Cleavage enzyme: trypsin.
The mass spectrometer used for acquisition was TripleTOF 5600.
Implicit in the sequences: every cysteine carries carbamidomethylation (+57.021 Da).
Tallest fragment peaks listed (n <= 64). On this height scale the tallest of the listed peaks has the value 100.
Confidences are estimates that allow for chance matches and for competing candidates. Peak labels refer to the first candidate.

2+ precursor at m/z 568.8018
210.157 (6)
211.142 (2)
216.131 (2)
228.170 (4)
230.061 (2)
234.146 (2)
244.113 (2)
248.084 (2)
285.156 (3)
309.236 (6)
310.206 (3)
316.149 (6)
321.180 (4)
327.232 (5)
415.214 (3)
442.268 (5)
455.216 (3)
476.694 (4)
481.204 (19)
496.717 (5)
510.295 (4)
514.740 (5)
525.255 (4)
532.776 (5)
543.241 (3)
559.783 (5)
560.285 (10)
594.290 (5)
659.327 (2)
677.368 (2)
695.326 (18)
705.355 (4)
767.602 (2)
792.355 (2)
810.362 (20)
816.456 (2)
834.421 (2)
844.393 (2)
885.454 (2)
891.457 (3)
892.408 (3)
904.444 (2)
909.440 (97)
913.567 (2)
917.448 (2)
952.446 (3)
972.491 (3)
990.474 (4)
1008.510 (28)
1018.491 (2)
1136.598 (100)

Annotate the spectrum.
y2 at 234.146, y3 at 321.180, y4 at 481.204, y5 at 594.290, y6 at 695.326, y7 at 810.362, y8 at 909.440, y8^2+ at 455.216, y9 at 1008.510, b2 at 228.170, b4 at 442.268, b9 at 990.474, y2-H2O at 216.131, y7-H2O at 792.355, y8-NH3 at 892.408, b2-H2O at 210.157, b2-NH3 at 211.142, b3-NH3 at 310.206, b8-H2O at 885.454, b9-H2O at 972.491, p-NH3^2+ at 560.285, p at 1136.598, internal-VDT at 316.149, internal-VVDT at 415.214

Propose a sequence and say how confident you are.
KVVDTICSSK (confidence 0.99)